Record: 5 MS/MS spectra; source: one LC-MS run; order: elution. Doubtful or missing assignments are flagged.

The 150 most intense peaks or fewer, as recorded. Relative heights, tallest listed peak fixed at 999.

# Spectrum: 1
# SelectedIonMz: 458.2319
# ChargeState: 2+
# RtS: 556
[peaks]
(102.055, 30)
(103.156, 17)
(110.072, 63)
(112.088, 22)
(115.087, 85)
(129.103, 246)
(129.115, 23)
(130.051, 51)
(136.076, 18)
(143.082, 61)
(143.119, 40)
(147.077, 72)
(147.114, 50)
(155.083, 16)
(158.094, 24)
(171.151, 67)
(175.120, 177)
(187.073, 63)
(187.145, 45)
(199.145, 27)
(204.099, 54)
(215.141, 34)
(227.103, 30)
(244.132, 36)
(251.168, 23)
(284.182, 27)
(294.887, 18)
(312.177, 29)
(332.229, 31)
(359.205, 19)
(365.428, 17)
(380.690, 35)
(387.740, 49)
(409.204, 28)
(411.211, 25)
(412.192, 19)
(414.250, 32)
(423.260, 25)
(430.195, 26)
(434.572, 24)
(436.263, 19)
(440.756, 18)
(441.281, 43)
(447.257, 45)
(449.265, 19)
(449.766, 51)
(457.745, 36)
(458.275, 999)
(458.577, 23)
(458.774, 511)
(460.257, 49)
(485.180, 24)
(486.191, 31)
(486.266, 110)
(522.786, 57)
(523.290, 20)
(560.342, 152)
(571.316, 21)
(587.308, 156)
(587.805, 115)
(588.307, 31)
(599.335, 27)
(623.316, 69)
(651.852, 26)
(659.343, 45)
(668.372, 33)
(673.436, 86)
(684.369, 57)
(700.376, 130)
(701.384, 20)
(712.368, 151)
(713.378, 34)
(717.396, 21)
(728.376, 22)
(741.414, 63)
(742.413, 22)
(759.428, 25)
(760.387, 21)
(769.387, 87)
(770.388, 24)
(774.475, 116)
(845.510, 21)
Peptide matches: none found
Precursor neutral mass: 914.449 Da
Part of the spectrum fits: AATLIDGKK, charge 2, m/z 458.78; its peaks: b2+ 143.082, y1+ 147.114, y3+ 332.229, y4+ 447.257, y5+ 560.342, y7+ 774.475, y8+ 845.510

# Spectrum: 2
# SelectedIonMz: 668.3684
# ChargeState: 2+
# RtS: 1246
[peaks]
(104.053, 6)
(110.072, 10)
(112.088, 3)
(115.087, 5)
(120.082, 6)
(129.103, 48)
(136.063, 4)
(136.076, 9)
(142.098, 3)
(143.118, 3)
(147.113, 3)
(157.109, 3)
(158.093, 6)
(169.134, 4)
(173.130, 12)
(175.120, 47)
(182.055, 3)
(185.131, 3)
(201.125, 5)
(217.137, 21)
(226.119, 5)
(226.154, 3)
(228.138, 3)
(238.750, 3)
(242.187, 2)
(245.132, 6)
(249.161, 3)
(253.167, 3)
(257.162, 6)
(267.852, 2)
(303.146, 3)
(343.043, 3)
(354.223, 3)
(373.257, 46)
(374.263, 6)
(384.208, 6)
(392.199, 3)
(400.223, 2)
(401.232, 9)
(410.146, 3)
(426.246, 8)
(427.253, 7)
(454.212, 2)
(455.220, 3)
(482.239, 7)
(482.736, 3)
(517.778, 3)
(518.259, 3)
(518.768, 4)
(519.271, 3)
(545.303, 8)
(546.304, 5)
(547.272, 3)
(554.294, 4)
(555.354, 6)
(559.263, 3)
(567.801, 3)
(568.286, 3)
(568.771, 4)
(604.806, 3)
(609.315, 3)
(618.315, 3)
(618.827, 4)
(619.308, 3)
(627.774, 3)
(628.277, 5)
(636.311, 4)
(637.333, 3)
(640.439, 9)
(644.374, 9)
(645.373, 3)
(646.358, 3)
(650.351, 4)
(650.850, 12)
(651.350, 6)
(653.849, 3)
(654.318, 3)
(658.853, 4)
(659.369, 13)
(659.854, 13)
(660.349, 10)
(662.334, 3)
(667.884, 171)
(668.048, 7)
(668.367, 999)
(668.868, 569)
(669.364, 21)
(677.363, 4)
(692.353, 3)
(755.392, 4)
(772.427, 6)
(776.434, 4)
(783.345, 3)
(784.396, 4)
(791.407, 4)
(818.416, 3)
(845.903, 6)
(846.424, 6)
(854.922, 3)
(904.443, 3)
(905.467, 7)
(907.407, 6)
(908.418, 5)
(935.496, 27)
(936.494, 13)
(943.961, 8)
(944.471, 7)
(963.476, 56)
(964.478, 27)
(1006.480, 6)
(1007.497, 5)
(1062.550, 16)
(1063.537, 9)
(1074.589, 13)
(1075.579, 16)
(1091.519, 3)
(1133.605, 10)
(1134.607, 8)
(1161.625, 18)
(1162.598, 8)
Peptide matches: {"M[+15.9949]IRFQVGDVVR": 0.85, "other": 0.15}
Theoretical neutral mass: 1334.7129 Da
Precursor neutral mass: 1334.722 Da
Residues the ladder does not order: M1-I2, R3-F4, G7-D8
Peak identities: [(668.367, "p++"), (668.868, "p++ isotope"), (963.476, "b8+"), (175.120, "y1+"), (373.257, "y3+"), (964.478, "b8+ isotope"), (669.364, "p++ 2nd isotope"), (1161.625, "b10+"), (1075.579, "y9+"), (1062.550, "b9+"), (659.854, "p-NH3++"), (659.369, "p-H2O++"), (660.349, "p-NH3++ isotope"), (644.374, "y6+"), (545.303, "y5+"), (482.239, "b8++"), (374.263, "y3+ isotope"), (120.082, "immonium F"), (104.053, "immonium M"), (772.427, "y7+"), (158.093, "y1-NH3+"), (257.162, "y2-NH3+"), (546.304, "y5+ isotope"), (755.392, "y7-NH3+"), (157.109, "y1-H2O+"), (547.272, "b4-NH3+"), (692.353, "b5+"), (112.088, "immonium R-NH3"), (645.373, "y6+ isotope"), (482.736, "b8++ isotope")]

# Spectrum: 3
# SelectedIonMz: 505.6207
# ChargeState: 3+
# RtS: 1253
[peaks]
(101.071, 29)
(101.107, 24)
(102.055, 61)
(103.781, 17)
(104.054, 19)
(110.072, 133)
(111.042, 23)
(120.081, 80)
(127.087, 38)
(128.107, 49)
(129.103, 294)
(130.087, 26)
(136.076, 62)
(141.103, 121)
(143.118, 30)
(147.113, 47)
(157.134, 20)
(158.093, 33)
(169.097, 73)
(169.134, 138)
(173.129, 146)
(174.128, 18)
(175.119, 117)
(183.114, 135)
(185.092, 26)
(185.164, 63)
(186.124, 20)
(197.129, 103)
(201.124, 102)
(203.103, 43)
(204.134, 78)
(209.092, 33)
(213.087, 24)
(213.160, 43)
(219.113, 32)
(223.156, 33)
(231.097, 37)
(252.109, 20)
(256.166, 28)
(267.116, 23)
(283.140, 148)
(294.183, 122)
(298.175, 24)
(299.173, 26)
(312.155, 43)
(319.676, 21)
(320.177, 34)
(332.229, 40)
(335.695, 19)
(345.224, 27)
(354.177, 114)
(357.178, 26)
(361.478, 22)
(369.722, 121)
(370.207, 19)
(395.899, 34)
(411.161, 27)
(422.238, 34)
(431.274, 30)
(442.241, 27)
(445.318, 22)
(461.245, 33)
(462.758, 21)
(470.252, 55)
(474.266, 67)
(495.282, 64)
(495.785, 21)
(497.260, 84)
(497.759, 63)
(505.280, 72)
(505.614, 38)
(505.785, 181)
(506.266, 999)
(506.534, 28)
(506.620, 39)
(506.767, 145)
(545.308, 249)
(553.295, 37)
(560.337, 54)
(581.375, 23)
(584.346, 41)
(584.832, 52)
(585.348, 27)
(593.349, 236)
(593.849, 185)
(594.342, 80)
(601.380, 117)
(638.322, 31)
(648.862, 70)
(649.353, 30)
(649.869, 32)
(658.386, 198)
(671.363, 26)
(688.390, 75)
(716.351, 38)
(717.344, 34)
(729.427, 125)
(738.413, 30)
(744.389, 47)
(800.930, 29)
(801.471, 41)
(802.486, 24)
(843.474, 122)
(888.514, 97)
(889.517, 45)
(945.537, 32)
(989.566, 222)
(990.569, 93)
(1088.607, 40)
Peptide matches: none found
Precursor neutral mass: 1513.840 Da

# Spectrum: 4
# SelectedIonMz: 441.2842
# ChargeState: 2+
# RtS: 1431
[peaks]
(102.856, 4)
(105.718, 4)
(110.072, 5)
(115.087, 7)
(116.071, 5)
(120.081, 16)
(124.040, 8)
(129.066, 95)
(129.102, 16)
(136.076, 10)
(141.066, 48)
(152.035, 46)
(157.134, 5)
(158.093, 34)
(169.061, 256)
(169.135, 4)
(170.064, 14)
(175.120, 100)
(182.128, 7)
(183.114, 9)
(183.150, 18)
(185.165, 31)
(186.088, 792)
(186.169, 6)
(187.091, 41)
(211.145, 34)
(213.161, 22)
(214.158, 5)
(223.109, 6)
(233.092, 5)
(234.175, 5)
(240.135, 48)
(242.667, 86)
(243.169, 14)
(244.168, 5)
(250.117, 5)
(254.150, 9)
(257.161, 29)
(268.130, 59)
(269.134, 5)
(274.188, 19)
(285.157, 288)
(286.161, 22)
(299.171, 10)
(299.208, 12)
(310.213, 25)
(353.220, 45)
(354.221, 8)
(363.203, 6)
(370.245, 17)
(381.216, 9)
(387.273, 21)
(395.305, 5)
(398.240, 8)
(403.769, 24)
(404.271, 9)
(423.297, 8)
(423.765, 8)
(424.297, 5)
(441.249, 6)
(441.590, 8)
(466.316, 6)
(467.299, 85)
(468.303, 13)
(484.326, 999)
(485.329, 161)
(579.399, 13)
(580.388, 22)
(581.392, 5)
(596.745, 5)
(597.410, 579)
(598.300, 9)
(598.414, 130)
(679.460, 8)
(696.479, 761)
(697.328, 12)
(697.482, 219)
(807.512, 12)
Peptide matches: {"LK[+42.0106]NPLVR": 0.75, "other": 0.25}
Precursor neutral mass: 880.554 Da
Peak identities: [(484.326, "y4+"), (485.329, "y4+ isotope"), (175.120, "y1+"), (242.667, "y4++"), (467.299, "y4-NH3+"), (158.093, "y1-NH3+"), (257.161, "y2-NH3+"), (310.213, "int(PLV)"), (387.273, "y3+"), (274.188, "y2+"), (370.245, "a3+"), (243.169, "y4++ isotope"), (468.303, "y4-NH3+ isotope"), (381.216, "b3-NH3+"), (398.240, "b3+"), (466.316, "y4-H2O+")]

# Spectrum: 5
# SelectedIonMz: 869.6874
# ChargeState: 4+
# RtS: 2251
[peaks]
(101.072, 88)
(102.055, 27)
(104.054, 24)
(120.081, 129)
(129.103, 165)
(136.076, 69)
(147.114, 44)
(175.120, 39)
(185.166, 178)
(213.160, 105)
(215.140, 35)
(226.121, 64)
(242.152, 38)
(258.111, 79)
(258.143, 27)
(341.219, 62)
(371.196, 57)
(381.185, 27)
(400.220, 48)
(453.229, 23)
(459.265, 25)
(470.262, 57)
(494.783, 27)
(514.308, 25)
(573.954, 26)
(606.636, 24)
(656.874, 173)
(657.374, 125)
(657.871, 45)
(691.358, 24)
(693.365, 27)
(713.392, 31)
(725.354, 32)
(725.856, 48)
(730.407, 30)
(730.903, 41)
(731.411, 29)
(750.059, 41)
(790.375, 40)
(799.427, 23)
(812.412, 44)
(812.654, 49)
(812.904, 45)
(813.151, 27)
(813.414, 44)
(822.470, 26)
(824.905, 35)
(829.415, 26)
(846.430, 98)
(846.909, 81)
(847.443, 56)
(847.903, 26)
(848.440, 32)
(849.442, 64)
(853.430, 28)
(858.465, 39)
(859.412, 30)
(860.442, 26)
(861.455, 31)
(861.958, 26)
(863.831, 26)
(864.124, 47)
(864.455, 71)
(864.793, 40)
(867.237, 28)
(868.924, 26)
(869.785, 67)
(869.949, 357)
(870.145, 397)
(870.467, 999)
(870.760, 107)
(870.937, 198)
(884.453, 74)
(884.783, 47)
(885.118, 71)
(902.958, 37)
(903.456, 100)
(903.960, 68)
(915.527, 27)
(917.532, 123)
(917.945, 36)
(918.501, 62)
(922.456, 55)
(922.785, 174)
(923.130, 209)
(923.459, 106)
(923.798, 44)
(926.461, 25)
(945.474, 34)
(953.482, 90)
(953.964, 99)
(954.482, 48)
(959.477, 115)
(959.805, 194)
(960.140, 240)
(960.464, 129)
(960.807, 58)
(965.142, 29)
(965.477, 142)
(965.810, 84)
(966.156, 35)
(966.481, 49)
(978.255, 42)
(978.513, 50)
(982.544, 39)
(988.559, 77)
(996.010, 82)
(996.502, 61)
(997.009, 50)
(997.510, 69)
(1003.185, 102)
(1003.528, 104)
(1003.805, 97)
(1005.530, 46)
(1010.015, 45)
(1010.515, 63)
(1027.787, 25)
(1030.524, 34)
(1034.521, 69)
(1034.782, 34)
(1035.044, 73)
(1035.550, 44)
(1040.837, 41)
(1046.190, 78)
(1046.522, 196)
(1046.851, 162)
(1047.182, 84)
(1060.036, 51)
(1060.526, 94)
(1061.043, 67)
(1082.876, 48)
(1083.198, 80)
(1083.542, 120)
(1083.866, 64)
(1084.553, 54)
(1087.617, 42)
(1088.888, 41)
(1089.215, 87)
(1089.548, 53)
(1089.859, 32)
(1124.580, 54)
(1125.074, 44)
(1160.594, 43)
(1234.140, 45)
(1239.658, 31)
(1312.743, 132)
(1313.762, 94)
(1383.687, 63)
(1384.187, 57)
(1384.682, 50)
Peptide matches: none found
Precursor neutral mass: 3474.720 Da

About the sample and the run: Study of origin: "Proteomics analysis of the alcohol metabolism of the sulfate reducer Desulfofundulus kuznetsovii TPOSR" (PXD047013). The sample was prepared from Desulfofundulus sp. TPOSR. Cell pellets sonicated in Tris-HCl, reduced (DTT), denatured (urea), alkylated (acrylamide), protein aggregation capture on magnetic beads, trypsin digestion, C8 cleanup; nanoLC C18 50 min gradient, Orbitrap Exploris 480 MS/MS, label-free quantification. Conditions of this sample: strain: TPOSR (DSM 110707); genome: GCF_011393055.1; material: cells; treatment: lactate (20 mM) as electron donor; time: mid-exponential phase. Proteolysis: trypsin. Peptides were fragmented with HCD and the spectra were recorded on Orbitrap Exploris 480.